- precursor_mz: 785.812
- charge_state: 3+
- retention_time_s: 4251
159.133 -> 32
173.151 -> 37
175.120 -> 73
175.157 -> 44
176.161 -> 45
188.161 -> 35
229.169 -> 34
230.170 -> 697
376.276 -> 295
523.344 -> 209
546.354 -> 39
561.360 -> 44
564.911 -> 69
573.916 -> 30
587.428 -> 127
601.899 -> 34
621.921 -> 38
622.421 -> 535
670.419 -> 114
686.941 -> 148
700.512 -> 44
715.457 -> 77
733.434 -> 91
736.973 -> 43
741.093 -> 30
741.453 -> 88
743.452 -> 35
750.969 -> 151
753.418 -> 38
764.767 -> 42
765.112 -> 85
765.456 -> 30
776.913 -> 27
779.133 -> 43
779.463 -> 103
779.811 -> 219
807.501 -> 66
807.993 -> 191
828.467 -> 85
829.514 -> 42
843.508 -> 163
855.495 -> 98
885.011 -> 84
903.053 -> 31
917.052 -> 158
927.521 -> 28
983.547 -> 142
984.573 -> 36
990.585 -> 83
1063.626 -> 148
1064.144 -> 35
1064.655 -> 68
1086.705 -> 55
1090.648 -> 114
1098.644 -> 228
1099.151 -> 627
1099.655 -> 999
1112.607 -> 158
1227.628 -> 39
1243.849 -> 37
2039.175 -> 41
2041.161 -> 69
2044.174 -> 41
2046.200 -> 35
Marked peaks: 230.170 tag ion | 622.421 b5++ | 376.276 y1 | 779.811 p-H2O+++ | 523.344 y2 | 807.993 b9++ | 843.508 b10++ | 917.052 b11++ | 1112.607 y8 | 750.969 b8++ | 686.941 b6++ | 983.547 y7 | 587.428 b1 | 670.419 y3 | 855.495 y5 | 741.453 y4 | 828.467 y11++ | 885.011 y12++ | 990.585 b12++ | 715.457 b7++ | 564.911 b4++ | 700.512 b2 | 1227.628 y9 | 1243.849 b5
Peptide: (tmt)-K(tmt)IAK(tmt)DEGANAFFK(tmt)
Est. probability: 0.99
Modified residues: a TMT 6/10/11-plex tag on the N-terminus, a TMT 6/10/11-plex tag on K1, a TMT 6/10/11-plex tag on K4 and a TMT 6/10/11-plex tag on K13
Formula: C98[13C]16H183N21[15N]4O27
Monoisotopic mass: 2354.4133 Da
Explained intensity: 52%
Bonds covered: 11 of 12
Source protein: ADP/ATP translocase 1 (Slc25a4, P48962)
Location: 260-272
Species: Mus musculus
Measured neutral mass: 2354.414 Da
Residues the ladder does not order: A3-K4

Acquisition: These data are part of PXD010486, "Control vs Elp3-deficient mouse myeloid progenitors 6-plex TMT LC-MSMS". Origin (species): Mus musculus. Experimental condition: material: bone marrow myeloid progenitor cells (Lineage- Sca1- Kit+); genotypes mixed: control (Elp3 floxed) and Elp3-deficient (Elp3 floxed vav-iCre), 3 each. Digest: trypsin. Which instrument? Q Exactive.